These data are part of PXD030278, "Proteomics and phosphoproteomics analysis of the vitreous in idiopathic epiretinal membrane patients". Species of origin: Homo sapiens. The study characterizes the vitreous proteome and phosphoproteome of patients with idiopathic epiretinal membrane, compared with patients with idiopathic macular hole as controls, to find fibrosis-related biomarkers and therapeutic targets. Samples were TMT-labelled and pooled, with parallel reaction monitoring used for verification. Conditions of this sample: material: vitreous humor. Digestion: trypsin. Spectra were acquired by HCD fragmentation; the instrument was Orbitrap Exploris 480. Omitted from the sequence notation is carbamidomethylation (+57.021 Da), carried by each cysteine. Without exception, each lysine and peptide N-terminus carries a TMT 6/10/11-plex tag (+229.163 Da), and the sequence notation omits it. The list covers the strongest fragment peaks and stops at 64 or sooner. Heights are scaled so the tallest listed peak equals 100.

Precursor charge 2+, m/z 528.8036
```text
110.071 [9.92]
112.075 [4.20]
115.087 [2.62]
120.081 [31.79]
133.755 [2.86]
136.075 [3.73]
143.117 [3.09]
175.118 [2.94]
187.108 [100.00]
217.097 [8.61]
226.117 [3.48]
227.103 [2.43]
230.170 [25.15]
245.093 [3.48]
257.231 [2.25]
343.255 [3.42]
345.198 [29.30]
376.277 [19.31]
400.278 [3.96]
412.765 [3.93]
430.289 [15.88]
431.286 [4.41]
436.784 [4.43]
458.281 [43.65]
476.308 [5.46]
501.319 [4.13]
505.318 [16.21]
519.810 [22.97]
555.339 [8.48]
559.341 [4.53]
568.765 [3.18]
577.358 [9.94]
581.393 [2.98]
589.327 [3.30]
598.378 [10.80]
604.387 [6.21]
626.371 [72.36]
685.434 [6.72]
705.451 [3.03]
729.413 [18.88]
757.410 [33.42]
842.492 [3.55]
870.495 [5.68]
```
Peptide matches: {"DIPAMLPA": "98%"}
Chemical formula: C45[13C]4H82N9[15N]O13S; Theoretical neutral mass: 1055.5888 Da; Precursor error: +3.6 ppm; Bonds covered: 6 of 7; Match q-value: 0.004; Species: Homo sapiens; Measured neutral mass: 1055.593 Da; Specificity: one end was not made by the enzyme; Residues whose order the peaks leave open: P7-A8
What each peak is:
187.108	y(2)
230.170	intact tag
345.198	b(1)
430.289	a(2)
458.281	b(2)
555.339	b(3)
598.378	a(4)
626.371	b(4)
729.413	a(5)
757.410	b(5)
870.495	b(6)